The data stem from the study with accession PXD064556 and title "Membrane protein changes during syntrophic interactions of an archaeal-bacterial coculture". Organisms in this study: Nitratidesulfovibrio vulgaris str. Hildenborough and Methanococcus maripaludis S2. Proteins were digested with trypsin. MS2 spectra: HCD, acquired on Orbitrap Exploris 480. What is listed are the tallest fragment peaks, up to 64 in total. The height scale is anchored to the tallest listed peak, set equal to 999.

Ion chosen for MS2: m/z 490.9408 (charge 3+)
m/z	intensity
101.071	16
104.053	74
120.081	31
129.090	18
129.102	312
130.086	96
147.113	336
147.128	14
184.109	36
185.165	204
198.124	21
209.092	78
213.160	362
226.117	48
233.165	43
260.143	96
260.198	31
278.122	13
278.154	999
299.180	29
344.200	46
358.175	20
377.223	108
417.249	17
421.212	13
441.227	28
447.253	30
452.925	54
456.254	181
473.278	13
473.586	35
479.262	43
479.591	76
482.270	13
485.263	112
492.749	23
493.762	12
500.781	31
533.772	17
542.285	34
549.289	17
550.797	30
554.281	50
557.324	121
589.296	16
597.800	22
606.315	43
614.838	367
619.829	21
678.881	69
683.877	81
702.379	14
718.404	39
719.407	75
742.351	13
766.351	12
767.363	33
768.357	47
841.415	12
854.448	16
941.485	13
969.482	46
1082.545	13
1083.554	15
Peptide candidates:
1. NKDINRENVQIK | secure, 99%
Molecular formula: C61H107N21O21; Theoretical neutral mass: 1469.7950 Da; Mass error: +3.8 ppm; Bond coverage: 8 of 11; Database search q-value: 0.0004; Source protein: Proteasome-activating nucleotidase (pan, Q6LWR0); Residues: 41-52; Taxon: Methanococcus maripaludis; Measured neutral mass: 1469.801 Da
Labelled peaks:
614.838 → y10++
147.113 → y1+
129.102 → y1-H2O+
557.324 → y9++
485.263 → precursor-NH3+++
130.086 → y1-NH3+
678.881 → y11++
452.925 → y11+++
226.117 → b2-NH3+
606.315 → b10++
542.285 → b9++
260.198 → y2+
500.781 → y8++
492.749 → b8++
597.800 → b10-NH3++
358.175 → b3+
533.772 → b9-NH3++
101.071 → Q immonium
1083.554 → b9+